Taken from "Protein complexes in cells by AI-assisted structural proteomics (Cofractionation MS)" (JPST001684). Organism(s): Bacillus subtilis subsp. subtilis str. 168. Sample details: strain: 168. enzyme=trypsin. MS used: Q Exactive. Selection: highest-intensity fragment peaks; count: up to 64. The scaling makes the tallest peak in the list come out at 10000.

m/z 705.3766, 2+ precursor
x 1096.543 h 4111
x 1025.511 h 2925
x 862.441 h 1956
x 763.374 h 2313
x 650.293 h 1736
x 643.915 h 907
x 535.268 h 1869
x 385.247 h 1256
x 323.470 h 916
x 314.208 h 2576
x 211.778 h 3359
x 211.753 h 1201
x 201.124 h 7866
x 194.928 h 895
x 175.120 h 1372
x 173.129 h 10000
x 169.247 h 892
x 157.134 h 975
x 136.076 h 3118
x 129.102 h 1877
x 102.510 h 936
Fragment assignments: 175.120 y1, 535.268 y4, 650.293 y5, 763.374 y6, 862.441 y7, 1025.511 y8, 1096.543 y9, 201.124 b2, 314.208 b3, 385.247 b4, 173.129 a2, 136.076 imm(Y)
Match: SILAYVLDQTMR
Estimated confidence: 99%
Elemental formula: C62H104N16O19S; Source protein: Valine--tRNA ligase (valS, Q05873); Residues: 671-682; Species: Bacillus subtilis